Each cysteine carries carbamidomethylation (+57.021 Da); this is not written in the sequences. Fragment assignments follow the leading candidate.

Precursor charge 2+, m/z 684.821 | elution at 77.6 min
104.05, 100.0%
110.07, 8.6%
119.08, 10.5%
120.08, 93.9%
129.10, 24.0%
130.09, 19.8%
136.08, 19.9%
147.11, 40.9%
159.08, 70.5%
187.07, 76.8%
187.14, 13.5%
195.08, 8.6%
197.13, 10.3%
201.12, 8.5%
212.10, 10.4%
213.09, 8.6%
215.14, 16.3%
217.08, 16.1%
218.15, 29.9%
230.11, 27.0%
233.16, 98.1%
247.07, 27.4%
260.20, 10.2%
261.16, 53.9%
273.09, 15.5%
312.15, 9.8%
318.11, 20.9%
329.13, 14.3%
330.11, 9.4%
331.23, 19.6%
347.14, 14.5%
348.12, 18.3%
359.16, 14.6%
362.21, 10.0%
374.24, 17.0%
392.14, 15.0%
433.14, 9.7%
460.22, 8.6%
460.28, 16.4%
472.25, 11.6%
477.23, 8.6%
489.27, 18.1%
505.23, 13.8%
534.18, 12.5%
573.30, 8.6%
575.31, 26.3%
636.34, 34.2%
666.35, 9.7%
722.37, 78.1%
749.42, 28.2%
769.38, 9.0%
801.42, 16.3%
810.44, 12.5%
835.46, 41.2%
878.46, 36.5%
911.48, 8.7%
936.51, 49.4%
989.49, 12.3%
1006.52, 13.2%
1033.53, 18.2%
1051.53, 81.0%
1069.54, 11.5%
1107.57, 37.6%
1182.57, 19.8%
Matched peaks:
imm M 104.05
imm F 120.08
y1-H2O+ 129.10
y1-NH3+ 130.09
y1+ 147.11
a2+ 159.08
b2+ 187.07
int TL-CO 187.14
int TL-H2O 197.13
y2-NH3+ 201.12
int TL 215.14
int DT 217.08
y2+ 218.15
int MD 247.07
b3+ 318.11
int MDT-H2O 330.11
y3+ 331.23
int MDT 348.12
int FDE 392.14
b4+ 433.14
int DTLF 477.23
int LFDE 505.23
b5+ 534.18
y5+ 575.31
y6+ 722.37
y7+ 835.46
y8+ 936.51
y9-H2O+ 1033.53
y9+ 1051.53
y10+ 1182.57
Proposed peptide: DAMDTLFDEIAK
Certainty: firm
Modifications: none | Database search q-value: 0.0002 | Protein: KASH domain-containing protein (PSYICH_LOCUS12718, A0A9P0D983) | Residues: 2852-2863 | Neutral mass: 1367.627 Da | Residues whose order the peaks leave open: D1-A2, D8-E9
Probable co-eluting peptide: FLTQEIFDNLK [z=2] - y2+ 260.20, b2+ 261.16, b3+ 362.21, y3+ 374.24, y4+ 489.27, y5+ 636.34, y6+ 749.42, y7+ 878.46, y8+ 1006.52, y9+ 1107.57

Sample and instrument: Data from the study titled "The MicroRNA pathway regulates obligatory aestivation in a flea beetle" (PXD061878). Sample origin: Psylliodes chrysocephalus. For digestion, trypsin was used. MS2 spectra: HCD, acquired on Q Exactive.